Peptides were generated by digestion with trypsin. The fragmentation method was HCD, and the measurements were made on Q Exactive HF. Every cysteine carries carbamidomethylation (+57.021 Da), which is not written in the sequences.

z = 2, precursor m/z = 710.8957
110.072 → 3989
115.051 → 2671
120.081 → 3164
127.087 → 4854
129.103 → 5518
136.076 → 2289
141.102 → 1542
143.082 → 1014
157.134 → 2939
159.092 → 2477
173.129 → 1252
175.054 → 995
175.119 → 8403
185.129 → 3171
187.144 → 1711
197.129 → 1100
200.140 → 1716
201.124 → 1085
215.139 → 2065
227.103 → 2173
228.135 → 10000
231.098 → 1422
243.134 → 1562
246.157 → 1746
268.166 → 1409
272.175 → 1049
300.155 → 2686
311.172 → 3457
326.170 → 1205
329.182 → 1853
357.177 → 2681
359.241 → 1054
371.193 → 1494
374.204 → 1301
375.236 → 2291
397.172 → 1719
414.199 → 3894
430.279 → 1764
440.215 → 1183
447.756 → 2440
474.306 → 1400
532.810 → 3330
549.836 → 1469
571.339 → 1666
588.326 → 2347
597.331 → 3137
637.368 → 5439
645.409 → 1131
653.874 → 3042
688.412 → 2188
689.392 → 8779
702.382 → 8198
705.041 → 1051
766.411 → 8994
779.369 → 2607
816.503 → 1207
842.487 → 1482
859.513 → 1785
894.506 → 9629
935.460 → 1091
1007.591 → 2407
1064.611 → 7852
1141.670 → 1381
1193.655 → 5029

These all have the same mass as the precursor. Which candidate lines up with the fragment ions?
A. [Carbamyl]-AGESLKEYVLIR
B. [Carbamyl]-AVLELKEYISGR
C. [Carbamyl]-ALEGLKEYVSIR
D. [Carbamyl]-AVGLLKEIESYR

Which one? C, [Carbamyl]-ALEGLKEYVSIR. Count the b and y ions that match: 3 for A, 3 for B, 17 for C and 3 for D.

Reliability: 90%
Identified fragments: 228.135 (b2), 894.506 (y7), 766.411 (y6), 175.119 (y1), 702.382 (precursor-NH3^2), 1064.611 (y9), 637.368 (y5), 1193.655 (y10), 414.199 (b4), 532.810 (y9^2), 597.331 (y10^2), 653.874 (y11^2), 300.155 (int. LEG), 357.177 (b3), 115.051 (b1), 447.756 (y7^2), 1007.591 (y8), 588.326 (y10-H2O^2), 375.236 (y3), 136.076 (imm Y), 215.139 (int. LE-CO), 329.182 (a3), 200.140 (a2), 243.134 (int. LE), 474.306 (y4), 173.129 (int. SI-CO), 201.124 (int. SI)